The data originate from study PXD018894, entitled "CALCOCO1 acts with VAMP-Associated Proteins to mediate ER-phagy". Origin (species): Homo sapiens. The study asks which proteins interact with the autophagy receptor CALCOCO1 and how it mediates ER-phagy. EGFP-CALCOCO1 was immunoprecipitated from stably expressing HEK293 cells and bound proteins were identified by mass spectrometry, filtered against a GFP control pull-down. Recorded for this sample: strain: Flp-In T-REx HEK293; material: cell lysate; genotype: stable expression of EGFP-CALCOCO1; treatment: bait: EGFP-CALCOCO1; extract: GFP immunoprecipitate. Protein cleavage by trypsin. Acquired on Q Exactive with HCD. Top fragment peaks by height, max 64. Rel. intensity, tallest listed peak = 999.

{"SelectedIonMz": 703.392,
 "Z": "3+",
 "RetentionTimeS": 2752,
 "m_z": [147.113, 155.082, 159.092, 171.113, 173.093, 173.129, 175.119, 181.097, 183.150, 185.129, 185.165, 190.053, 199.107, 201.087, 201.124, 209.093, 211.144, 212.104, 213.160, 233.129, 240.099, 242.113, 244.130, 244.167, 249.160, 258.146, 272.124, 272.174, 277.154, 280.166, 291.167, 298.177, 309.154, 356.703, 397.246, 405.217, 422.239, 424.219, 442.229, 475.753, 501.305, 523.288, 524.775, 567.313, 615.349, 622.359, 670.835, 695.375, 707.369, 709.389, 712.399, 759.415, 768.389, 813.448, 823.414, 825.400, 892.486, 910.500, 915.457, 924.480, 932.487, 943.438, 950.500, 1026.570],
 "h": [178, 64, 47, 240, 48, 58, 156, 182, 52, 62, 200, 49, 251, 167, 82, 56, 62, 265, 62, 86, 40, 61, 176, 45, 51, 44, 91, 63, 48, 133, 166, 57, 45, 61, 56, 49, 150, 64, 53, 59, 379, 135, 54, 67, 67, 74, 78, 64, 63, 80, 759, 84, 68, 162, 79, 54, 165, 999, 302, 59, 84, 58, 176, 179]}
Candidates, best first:
- AATPTVVSATSLVPTPNPISGK (confidence 0.90)
PTMs: none | Formula: C93H158N24O31 | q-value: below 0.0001 | Protein match: YEATS domain-containing protein 2 (YEATS2, Q9ULM3) | Position in protein: 1007-1028 | Observed mass: 2107.154 Da | Stretches of unproven order: A1-T3, P4-T5, V6-V13, P18-I19, S20-G21
Peak assignments: 147.113 = y1, 155.082 = int(AT-H2O), 171.113 = int(TP-CO), 173.093 = int(AT), 173.129 = int(TV-CO), 181.097 = int(TP-H2O), 183.150 = int(PI-CO), 185.165 = int(LV-CO), 199.107 = int(TP), 201.124 = int(TV), 211.144 = int(PI), 212.104 = int(PN), 213.160 = int(LV), 244.130 = b3, 258.146 = int(VSA), 280.166 = int(PTV-H2O), 291.167 = y3, 298.177 = int(PTV), 309.154 = int(PNP), 356.703 = y7++, 397.246 = int(PTVV), 422.239 = int(PNPI), 424.219 = b5-H2O, 442.229 = b5, 501.305 = y5, 523.288 = b6-H2O, 615.349 = y6, 622.359 = b7-H2O, 695.375 = y7-NH3, 709.389 = b8-H2O, 712.399 = y7, 813.448 = y8, 892.486 = y9-H2O, 910.500 = y9